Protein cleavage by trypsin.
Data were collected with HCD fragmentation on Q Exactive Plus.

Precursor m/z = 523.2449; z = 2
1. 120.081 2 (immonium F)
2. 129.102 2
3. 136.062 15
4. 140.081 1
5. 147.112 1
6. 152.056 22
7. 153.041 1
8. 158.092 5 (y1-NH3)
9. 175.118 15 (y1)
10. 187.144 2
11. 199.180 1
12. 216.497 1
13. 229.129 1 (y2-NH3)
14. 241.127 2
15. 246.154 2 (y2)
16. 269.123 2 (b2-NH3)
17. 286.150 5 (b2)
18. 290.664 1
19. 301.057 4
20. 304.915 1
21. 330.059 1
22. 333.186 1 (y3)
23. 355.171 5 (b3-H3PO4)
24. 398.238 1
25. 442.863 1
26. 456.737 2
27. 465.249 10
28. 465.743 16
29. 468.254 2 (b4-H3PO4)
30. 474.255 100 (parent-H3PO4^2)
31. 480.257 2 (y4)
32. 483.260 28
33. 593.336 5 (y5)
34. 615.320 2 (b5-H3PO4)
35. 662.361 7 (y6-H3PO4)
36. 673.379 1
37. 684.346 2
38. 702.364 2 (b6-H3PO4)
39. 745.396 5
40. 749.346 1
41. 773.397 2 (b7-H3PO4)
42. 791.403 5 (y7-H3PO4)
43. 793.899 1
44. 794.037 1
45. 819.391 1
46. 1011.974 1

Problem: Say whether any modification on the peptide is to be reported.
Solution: Yes, namely phosphorylation on S3.

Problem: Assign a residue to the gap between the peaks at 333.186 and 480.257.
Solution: Here the gap is 147.071, a match for phenylalanine (F) with its residue mass of 147.068.

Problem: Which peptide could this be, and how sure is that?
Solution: {"RES(+79.97)LFSAR": "99%"}